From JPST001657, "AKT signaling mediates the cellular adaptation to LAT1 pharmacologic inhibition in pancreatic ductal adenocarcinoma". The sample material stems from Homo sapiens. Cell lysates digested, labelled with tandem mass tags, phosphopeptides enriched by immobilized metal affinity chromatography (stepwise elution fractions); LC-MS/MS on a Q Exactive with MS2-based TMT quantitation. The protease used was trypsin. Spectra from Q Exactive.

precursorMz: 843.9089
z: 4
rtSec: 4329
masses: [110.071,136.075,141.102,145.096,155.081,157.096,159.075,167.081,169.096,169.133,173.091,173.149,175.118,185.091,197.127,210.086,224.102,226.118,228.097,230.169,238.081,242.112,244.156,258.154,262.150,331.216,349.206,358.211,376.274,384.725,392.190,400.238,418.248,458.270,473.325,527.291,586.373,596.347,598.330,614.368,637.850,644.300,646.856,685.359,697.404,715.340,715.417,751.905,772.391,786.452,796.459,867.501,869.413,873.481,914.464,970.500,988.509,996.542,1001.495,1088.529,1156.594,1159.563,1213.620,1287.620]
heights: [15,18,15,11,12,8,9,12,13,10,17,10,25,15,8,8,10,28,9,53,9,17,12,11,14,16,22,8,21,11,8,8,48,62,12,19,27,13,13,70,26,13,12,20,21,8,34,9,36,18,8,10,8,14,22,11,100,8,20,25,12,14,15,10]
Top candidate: [TMT6plex]-TSPVTASDPAGPSYAAATLQASSAASSAS[Phospho]PVSR
Match confidence: 99%
Lower-ranked matches: none close
Theoretical neutral mass: 3371.6085 Da
Error: -0.6 ppm
Share of listed intensity explained: 77%
Bond coverage: 12 of 32
Source protein: DNA repair protein XRCC1 (XRCC1, P18887)
Residues: 198-230
Species: Homo sapiens
Peak identities:
mz,ion
988.509,b8
614.368,b4
458.270,y4
230.169,cleaved tag
418.248,b2
772.391,y8-H3PO4
715.417,b5
226.118,PAG internal
586.373,a4
1088.529,y12-H3PO4
175.118,y1
914.464,y10-H3PO4
697.404,b5-H2O
685.359,y7-H3PO4
1001.495,y11-H3PO4
527.291,y5-H3PO4
136.075,immonium Y
786.452,b6
242.112,GPS internal
173.091,TA internal
331.216,b1
185.091,SP internal
1213.620,b11
141.102,PA-CO internal
262.150,y2
873.481,b7
1159.563,y13-H3PO4
169.096,PA internal
598.330,y6-H3PO4
155.081,GP internal
1156.594,b10
167.081,SP-H2O internal
970.500,b8-H2O
145.096,TA-CO internal
224.102,GPS-H2O internal
1287.620,y14-H3PO4
169.133,PV-CO internal
159.075,AS internal
197.127,PV internal
157.096,SP-CO internal
400.238,b2-H2O